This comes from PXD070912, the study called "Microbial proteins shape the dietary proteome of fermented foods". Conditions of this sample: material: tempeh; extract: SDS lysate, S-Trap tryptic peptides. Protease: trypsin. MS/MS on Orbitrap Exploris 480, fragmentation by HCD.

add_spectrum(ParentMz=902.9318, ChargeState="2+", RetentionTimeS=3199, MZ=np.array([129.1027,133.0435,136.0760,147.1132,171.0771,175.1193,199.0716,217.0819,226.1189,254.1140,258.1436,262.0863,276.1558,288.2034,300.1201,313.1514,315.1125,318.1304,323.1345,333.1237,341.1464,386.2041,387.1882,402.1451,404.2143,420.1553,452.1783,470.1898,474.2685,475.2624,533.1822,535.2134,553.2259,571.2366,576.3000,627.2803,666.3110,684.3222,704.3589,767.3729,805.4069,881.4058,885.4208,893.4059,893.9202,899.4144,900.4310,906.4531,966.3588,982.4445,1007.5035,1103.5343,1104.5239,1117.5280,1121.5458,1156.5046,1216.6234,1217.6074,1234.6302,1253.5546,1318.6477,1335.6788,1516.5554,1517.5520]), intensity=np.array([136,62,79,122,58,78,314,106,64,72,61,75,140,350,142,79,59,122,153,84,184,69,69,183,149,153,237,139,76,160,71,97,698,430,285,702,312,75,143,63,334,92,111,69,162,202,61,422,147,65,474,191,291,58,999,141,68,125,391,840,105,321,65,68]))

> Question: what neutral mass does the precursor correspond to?
1803.849 Da; that is (m/z − 1.00728) times 2.

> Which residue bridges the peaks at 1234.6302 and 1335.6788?
They sit 101.0486 apart, and that matches threonine (T) (residue mass 101.0477).

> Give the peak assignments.
- 147.1132: y1 +K
- 276.1558: y2 +E
- 404.2143: y3 +Q
- 576.3000: y5 +TA
- 704.3589: y6 +Q
- 805.4069: y7 +T
- 906.4531: y8 +T
- 1007.5035: y9 +T
- 1121.5458: y10 +N
- 1234.6302: y11 +L
- 1335.6788: y12 +T
- 254.1140: b3 +(-17.03)-QAA
- 341.1464: b4 +S
- 470.1898: b5 +E
- 571.2366: b6 +T
- 684.3222: b7 +L
- 899.4144: b9 +NT
- 129.1027: y1-H2O
- 258.1436: y2-H2O
- 386.2041: y3-H2O
- 387.1882: y3-NH3
- 1103.5343: y10-H2O
- 1104.5239: y10-NH3
- 1216.6234: y11-H2O
- 1217.6074: y11-NH3
- 1318.6477: y12-NH3
- 767.3729: y14-H2O++
- 323.1345: b4-H2O
- 452.1783: b5-H2O
- 553.2259: b6-H2O
- 666.3110: b7-H2O
- 881.4058: b9-H2O
- 982.4445: b10-H2O
- 226.1189: a3
- 313.1514: a4
- 893.9202: prec-H2O++
- 199.0716: SE-H2O internal
- 217.0819: SE internal
- 300.1201: SET-H2O internal
- 318.1304: SET internal

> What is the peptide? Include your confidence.
1. (-17.03)-QAASETLNTTTQTAQEK (prob. 99%)

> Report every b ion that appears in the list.
b3, b4, b5, b6, b7 and b9.